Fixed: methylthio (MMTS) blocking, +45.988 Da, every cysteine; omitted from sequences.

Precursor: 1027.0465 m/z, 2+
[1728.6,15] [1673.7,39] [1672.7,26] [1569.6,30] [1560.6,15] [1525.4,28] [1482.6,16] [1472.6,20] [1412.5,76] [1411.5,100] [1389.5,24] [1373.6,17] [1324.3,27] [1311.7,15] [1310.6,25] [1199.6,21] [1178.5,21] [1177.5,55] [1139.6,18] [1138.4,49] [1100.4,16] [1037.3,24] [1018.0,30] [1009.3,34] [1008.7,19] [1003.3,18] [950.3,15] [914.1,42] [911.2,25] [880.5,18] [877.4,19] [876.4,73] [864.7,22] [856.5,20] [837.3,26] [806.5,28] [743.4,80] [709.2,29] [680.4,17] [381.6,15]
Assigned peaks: y6 = 680.4, y8 = 880.5, y11 = 1177.5, y13 = 1411.5, y14 = 1482.6, y15 = 1569.6, y18^2 = 914.1, b9 = 876.4, b14 = 1373.6, b15 = 1472.6, b17 = 1672.7, precursor-H2O^2 = 1018.0, b9 iso1 = 877.4, y11 iso1 = 1178.5, y13 iso1 = 1412.5
Likeliest peptide: ILVASSAPDSPIAEVSISFK with a sodium ion in place of a proton (+21.982 Da) (unlocalised) (probable, 90%)
From protein: Uncharacterized protein (BEMITA_LOCUS8091, A0A9P0AEW0)
Position in protein: 43-62
Species: Bemisia tabaci
Observed mass: 2052.078 Da

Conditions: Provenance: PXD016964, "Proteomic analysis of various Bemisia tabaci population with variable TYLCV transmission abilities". Derived from Bemisia tabaci. Sample details: material: whole adult insects; medium: cotton seedlings. The digest was prepared with trypsin. The instrument was LTQ Orbitrap Velos. Fragment tolerance: 0.5 m/z.